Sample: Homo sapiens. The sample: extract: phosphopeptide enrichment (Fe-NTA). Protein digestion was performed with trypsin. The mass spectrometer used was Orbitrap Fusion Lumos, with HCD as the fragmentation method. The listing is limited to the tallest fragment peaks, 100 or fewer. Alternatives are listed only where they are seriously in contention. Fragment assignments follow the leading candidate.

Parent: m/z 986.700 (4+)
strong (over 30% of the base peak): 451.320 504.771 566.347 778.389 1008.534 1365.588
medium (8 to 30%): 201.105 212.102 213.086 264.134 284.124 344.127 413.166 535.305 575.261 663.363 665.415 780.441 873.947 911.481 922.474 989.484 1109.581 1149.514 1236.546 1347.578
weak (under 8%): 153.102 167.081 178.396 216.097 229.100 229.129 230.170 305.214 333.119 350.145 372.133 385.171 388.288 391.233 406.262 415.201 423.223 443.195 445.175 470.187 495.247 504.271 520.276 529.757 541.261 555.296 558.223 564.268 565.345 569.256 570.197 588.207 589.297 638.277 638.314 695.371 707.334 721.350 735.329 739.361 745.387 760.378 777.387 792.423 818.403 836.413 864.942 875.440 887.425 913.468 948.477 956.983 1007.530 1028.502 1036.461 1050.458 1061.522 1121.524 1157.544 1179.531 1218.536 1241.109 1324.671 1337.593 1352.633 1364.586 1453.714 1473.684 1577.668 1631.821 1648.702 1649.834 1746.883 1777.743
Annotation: b4 = 778.389, y6 = 1008.534, b9 = 1365.588, y2 = 566.347, y6²⁺ = 504.771, y1 = 451.320, y4 = 780.441, y14²⁺ = 922.474, y3 = 665.415, b6 = 989.484, int(PMD) = 344.127, b3 = 663.363, int(EPDA) = 413.166, y13²⁺ = 873.947, y7 = 1109.581, y5 = 911.481, b9-H2O = 1347.578, b7 = 1149.514, int(PDA) = 284.124, int(DP) = 213.086, int(PN) = 212.102, b8 = 1236.546, int(PM-CO) = 201.105, b2 = 535.305, y9 = 1324.671, y12 = 1649.834, y14-H2O²⁺ = 913.468, a9 = 1337.593, int(PPPVE) = 520.276, int(PPVE) = 423.223, y7²⁺ = 555.296, b13 = 1777.743, int(PM) = 229.100, int(EQDP) = 470.187, y13 = 1746.883, b4-H2O = 760.378, b1 = 406.262, b11 = 1577.668, int(PVESQ) = 541.261, int(PNC[Carbamidomethyl]) = 372.133, int(PMDV) = 443.195, int(PMDVD) = 558.223, y13-H2O²⁺ = 864.942, b8-H2O = 1218.536, a7 = 1121.524, b12 = 1648.702, int(PNC[Carbamidomethyl]SE) = 588.207, int(PPVESQ) = 638.314, int(PPPV) = 391.233, int(PDAEGV) = 569.256, y10 = 1453.714, tag ion = 305.214, int(SQ) = 216.097, int(TPMD) = 445.175, y21-H3PO4²⁺ = 1241.109, y15-H3PO4²⁺ = 956.983, y12-H2O = 1631.821, b5 = 875.440
Suggested sequence: [TMTpro]-TEQDPNC[Carbamidomethyl]SEPDAEGVS[Phospho]PPPVESQTPMDVDK[TMTpro]
Conf.: very high, 99%
Chemical formula: C149[13C]14H258N37[15N]4O65PS2
Explained intensity: 80%
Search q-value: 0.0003
Source protein: Homeobox protein PKNOX1 (PKNOX1, P55347)
Taxon: Homo sapiens
Neutral mass: 3942.771 Da
Order taken from the database: P10-D11, G14-S16, P19-V20, S22-Q23